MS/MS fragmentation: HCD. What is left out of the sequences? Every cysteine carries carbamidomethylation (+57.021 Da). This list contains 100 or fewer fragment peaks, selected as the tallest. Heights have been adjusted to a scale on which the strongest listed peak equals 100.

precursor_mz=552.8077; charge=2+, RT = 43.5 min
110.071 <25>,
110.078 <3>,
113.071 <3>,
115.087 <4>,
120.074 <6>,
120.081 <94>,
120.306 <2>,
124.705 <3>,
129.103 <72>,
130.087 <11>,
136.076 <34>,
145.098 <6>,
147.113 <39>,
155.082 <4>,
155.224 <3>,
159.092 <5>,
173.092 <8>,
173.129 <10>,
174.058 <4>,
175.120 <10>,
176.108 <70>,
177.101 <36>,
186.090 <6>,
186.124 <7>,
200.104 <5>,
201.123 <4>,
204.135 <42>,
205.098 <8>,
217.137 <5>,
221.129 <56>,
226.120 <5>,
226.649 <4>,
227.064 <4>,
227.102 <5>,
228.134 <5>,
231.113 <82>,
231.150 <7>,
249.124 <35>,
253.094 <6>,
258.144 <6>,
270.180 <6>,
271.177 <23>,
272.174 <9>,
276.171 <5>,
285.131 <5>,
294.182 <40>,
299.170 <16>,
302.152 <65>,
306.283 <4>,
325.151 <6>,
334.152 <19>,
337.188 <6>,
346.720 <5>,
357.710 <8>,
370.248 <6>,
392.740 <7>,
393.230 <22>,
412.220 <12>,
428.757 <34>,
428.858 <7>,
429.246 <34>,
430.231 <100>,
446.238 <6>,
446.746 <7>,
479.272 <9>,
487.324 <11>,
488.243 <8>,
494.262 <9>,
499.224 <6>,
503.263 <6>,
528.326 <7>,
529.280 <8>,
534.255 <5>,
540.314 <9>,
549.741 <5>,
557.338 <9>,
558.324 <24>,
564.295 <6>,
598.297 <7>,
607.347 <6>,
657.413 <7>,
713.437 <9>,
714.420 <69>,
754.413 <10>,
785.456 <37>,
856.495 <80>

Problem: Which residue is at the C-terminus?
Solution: K, lysine.

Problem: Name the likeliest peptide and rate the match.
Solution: FTAAGVKPQ(deam)GK (0.99)

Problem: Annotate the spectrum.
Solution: 147.113 y1 | 204.135 y2 | 430.231 y4 | 558.324 y5 | 714.420 y7 | 357.710 y7 2+ | 785.456 y8 | 393.230 y8 2+ | 856.495 y9 | 479.272 y10 2+ | 249.124 b2 | 129.103 y1-H2O | 130.087 y1-NH3 | 186.124 y2-H2O | 412.220 y4-H2O | 231.113 b2-H2O | 302.152 b3-H2O | 529.280 b6-H2O | 221.129 a2 | 145.098 internal TA-CO | 155.082 internal TA-H2O | 173.092 internal TA | 200.104 internal AAG | 227.102 internal PQ(deam) | 228.134 internal AGV | 299.170 internal AAGV | 120.081 immonium F

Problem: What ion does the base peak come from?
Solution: The peak at m/z 430.231 belongs to y4, i.e. the last 4 residues (PQGK), charge 1+.

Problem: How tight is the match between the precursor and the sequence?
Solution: A theoretical m/z of 552.8060 puts the error at +3.0 ppm.